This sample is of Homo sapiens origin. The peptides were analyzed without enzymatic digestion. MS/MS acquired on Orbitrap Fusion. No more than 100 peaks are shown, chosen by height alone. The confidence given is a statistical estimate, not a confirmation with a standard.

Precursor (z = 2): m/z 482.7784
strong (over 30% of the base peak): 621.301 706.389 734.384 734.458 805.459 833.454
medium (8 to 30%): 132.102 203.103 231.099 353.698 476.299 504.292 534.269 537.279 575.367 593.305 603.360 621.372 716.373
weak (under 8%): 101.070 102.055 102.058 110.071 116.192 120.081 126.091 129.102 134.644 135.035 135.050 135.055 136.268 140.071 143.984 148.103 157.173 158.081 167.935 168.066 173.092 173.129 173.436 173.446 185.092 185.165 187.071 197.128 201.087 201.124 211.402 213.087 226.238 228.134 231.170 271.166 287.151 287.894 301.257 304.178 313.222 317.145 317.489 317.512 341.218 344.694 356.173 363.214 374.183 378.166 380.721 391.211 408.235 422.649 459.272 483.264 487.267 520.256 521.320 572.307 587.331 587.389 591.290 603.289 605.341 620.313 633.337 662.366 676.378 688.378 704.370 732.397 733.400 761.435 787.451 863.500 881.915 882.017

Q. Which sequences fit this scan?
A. TEFRSLVI (confidence 99%)

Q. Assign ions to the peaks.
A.
y1 132.102
y2 231.170
y5 587.389
y6 734.458
y7 863.500
b2 231.099
b3 378.166
b4 534.269
b5 621.301
b6 734.384
b7 833.454
b2-H2O 213.087
b5-H2O 603.289
b6-H2O 716.373
a2 203.103
a5 593.305
a6 706.389
a7 805.459
SL-CO internal 173.129
SL internal 201.124
FR internal 304.178
FRS internal 391.211
FRSL internal 504.292
EFRS internal 520.256
Imm-E 102.055
Imm-F 120.081